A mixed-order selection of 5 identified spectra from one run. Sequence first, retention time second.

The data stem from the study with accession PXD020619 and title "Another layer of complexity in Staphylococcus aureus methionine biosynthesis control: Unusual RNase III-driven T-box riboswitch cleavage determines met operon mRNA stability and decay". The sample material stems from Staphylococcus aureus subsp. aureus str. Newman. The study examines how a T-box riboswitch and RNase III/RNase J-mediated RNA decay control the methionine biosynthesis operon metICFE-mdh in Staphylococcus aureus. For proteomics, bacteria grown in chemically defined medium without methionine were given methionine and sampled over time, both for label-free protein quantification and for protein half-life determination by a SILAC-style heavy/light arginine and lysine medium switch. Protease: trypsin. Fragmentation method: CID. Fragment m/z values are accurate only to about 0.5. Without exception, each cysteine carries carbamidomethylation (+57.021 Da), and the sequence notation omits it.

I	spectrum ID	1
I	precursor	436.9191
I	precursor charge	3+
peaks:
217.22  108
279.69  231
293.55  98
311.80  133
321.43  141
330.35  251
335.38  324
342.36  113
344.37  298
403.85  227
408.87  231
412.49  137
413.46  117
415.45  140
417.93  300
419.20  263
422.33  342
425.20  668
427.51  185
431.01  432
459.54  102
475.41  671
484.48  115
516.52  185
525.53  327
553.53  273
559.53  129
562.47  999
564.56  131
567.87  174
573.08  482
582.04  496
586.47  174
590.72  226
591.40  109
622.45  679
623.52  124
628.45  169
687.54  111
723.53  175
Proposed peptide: GKRPFTFTNLK (99%)
Explained peaks:
311.80: y5++
335.38: b6-H2O++
342.36: b3
344.37: b6++
417.93: b7++
431.01: p-H2O+++
459.54: b8-H2O++
475.41: y4
484.48: y8++
516.52: b9-H2O++
525.53: b9++
562.47: y9++
573.08: b10-H2O++
582.04: b10++
586.47: b5
622.45: y5
623.52: y5 isotope
687.54: b6
723.53: y6
Recorded at 40.0 min

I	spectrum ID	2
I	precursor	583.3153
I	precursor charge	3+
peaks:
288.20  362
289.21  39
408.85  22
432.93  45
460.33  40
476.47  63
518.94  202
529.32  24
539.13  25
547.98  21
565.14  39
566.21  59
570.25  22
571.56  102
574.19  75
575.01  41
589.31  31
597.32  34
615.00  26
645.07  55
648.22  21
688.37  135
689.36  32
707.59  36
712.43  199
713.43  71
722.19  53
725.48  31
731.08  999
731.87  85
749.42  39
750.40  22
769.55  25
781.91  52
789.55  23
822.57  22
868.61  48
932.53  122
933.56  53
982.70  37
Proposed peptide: IREVVDGYKVEGDLR (99%)
Explained peaks:
288.20: y2
408.85: y7++
460.33: y4
518.94: y9++
571.56: b10-H2O++
589.31: y5
597.32: b5
645.07: b11++
688.37: y6
689.36: y6 isotope
712.43: b6
713.43: b6 isotope
731.08: b13++
769.55: b7
932.53: b8
933.56: b8 isotope
Recorded at 62.0 min

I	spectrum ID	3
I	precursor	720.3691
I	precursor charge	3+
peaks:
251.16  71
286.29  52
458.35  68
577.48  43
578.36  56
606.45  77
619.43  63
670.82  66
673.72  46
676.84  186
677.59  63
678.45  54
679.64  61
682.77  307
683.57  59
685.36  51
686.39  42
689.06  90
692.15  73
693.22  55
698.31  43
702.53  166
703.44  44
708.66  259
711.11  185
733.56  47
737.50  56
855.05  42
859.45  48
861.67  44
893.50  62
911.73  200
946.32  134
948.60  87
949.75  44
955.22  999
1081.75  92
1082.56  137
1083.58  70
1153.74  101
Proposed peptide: IHSINIKEFETNCDGILR (99%)
Explained peaks:
251.16: b2
458.35: y4
606.45: b10++
677.59: y11++
682.77: y17+++
733.56: y6
855.05: y14++
911.73: y15++
946.32: y16-H2O++ or y16-NH3++
948.60: y8
949.75: y8 isotope
955.22: y16++
1082.56: b9
1083.58: b9 isotope
Recorded at 83.7 min

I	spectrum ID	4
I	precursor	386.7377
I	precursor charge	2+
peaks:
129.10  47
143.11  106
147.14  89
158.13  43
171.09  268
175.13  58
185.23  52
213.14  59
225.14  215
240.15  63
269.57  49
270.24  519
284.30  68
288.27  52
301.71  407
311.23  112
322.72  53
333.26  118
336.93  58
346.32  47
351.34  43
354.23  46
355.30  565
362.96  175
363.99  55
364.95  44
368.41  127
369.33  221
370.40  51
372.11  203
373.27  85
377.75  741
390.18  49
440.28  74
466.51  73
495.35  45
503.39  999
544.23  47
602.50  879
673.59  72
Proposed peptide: VAVIGTGR (99%)
Explained peaks:
143.11: a2
158.13: y1-NH3
171.09: b2
175.13: y1
270.24: b3
301.71: y6++
333.26: y3
372.11: y4-H2O
377.75: p-H2O++
390.18: y4
440.28: b5
503.39: y5
602.50: y6
673.59: y7
Recorded at 32.9 min

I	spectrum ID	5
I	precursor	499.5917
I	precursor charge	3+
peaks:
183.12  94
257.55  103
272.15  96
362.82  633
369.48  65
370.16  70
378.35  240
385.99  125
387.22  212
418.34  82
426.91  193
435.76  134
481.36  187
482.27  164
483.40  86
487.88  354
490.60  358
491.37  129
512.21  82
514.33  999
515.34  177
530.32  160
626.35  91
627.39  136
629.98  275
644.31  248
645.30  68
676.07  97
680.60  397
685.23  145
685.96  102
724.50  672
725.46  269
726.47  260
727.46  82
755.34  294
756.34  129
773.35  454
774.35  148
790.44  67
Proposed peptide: HTYQNEPLPNRK (99%)
Explained peaks:
362.82: y6++
378.35: b6-H2O++
387.22: b6++
435.76: b7++
512.21: b4-H2O
514.33: y4
515.34: y4 isotope
530.32: b4
626.35: b5-H2O
627.39: y5
629.98: y10++
644.31: b5
645.30: b5 isotope
676.07: b11++
680.60: y11++
724.50: y6
725.46: y6 isotope
755.34: b6-H2O
756.34: b6-H2O isotope
773.35: b6
774.35: b6 isotope
Recorded at 21.3 min